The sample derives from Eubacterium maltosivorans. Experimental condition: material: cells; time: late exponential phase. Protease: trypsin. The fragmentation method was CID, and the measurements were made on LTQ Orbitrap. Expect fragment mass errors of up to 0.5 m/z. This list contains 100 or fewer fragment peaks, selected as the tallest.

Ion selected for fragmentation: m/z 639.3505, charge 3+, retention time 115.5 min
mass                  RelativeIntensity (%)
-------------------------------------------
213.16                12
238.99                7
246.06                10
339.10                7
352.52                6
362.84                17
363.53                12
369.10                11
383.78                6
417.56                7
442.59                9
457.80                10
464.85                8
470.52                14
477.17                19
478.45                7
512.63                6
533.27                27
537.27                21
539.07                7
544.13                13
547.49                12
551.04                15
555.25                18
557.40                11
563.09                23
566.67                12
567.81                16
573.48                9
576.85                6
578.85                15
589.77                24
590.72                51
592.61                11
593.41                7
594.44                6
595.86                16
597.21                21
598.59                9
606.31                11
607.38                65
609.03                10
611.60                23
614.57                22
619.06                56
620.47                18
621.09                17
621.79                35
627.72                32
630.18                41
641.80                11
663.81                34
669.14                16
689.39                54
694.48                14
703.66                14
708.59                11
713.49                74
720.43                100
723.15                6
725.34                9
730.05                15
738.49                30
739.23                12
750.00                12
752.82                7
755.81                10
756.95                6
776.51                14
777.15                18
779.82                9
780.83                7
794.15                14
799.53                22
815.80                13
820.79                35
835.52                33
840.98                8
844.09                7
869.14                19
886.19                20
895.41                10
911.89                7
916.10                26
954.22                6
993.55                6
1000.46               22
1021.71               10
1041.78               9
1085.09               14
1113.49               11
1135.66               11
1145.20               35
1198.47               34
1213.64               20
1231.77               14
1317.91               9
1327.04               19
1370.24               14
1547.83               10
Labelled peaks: y4 (477.17), y4++ (238.99), y6++ +II (352.52), y10 (1113.49), y11++ +K (621.79), y15++ (835.52), b5 (544.13), b10++ (551.04), b11 +I (1213.64), b11++ (607.38), b12++ +I (663.81), b13++ +I (720.43), y7-NH3 (799.53), y10++ or y15+++ (557.40)
Peptide: DMLALMKPEAIIINTSR
Match confidence: 0.99
Monoisotopic mass: 1915.0271 Da | Protein: Hydroxyacid dehydrogenase (CPZ25_000235, A0A4P9C3H0) | Precursor neutral mass: 1915.030 Da | Residues the ladder does not order: D1-M2, L3-L5, P8-A10, N14-R17